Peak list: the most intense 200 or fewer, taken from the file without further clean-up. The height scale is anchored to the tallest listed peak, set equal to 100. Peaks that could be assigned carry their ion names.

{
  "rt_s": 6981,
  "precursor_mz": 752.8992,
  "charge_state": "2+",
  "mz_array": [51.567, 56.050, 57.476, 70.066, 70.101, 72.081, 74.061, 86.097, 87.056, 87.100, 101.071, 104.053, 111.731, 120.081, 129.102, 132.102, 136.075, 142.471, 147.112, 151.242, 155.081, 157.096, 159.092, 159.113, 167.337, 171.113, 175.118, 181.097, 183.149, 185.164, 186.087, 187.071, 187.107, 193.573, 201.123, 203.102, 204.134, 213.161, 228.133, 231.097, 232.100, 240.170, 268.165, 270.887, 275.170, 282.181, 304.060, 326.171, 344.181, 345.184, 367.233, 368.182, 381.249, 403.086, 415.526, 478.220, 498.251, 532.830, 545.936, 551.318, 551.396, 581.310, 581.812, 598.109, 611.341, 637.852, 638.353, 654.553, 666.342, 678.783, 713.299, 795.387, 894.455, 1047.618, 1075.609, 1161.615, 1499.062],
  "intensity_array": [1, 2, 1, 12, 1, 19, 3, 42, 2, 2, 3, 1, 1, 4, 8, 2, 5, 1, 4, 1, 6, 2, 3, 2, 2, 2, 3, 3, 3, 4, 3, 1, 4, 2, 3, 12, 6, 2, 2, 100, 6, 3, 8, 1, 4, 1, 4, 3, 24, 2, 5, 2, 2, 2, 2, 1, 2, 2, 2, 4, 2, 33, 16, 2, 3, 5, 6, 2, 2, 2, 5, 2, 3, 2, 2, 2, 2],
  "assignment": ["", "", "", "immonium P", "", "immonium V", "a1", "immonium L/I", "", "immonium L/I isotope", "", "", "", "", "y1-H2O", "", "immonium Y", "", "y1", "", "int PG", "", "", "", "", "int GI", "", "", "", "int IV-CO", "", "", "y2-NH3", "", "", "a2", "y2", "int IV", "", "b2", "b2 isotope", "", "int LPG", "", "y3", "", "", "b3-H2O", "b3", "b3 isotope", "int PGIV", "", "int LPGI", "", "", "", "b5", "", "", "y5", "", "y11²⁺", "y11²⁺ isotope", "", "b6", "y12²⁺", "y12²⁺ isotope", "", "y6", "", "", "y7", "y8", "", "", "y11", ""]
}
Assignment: TELPGIVEDYLAGK
Confidence: secure, 99%
Alternative assignments: none close
Mods: none
Elemental formula: C68H109N15O23
Theoretical neutral mass: 1503.7821 Da
Error: +1.2 ppm
Matched intensity: 81%
Cleavages seen: 10 of 13
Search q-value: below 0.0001
Observed mass: 1503.784 Da

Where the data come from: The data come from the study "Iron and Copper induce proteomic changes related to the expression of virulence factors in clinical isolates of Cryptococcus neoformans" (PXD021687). Organism(s): Cryptococcus neoformans VNI. Recorded for this sample: strain: clinical isolate 2807 (VNI); material: cytoplasmic protein extract of yeast cells; medium: minimal medium. Protease used: trypsin. Tandem mass spectra were obtained on Q Exactive HF.